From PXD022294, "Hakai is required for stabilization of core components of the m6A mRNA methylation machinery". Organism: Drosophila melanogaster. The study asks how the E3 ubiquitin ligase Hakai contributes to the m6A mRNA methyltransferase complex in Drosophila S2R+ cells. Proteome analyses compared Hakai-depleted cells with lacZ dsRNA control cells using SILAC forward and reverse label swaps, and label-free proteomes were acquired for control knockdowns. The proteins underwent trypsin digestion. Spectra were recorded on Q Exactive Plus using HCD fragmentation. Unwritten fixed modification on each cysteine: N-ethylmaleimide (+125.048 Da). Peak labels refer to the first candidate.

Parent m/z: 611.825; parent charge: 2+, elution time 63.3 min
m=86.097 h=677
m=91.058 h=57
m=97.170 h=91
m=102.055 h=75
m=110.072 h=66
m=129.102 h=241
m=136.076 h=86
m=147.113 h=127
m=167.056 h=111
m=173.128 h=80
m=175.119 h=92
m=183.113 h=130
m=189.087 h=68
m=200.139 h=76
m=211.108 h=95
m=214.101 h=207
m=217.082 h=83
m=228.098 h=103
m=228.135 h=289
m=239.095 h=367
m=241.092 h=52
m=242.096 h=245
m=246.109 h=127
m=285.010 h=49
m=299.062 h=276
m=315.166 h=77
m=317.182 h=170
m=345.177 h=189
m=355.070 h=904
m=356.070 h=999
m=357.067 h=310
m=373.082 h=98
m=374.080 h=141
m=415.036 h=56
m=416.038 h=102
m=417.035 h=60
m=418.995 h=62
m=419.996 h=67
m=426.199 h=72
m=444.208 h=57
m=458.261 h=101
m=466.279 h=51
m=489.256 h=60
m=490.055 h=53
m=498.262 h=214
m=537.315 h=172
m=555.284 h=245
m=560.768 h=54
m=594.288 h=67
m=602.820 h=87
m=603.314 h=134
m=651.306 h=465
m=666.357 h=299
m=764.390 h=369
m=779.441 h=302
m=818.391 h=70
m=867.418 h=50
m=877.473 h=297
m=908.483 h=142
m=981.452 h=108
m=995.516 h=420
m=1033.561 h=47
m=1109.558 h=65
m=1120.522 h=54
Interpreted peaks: 147.113 y1 +K; 466.279 y3 +YR; 537.315 y4 +A; 666.357 y5 +E; 779.441 y6 +L; 908.483 y7 +E; 995.516 y8 +S; 498.262 y8^2; 1109.558 y9 +N; 555.284 y9^2; 228.135 b2 +LN; 315.166 b3 +S; 444.208 b4 +E; 129.102 y1-H2O; 489.256 y8-H2O^2; 211.108 b2-NH3; 426.199 b4-H2O; 200.139 a2; 602.820 parent-H2O^2; 603.314 parent-NH3^2; 86.097 Imm-L/I; 102.055 Imm-E; 136.076 Imm-Y
Top hit: LNSELEAYRK
Chance of being right: 99%
PTMs: none
Cleavages seen: 8 of 9
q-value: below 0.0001
Protein match: Protein lava lamp (lva, Q8MSS1)
Taxon: Drosophila melanogaster
Order not fixed by the main ion series: Y8-R9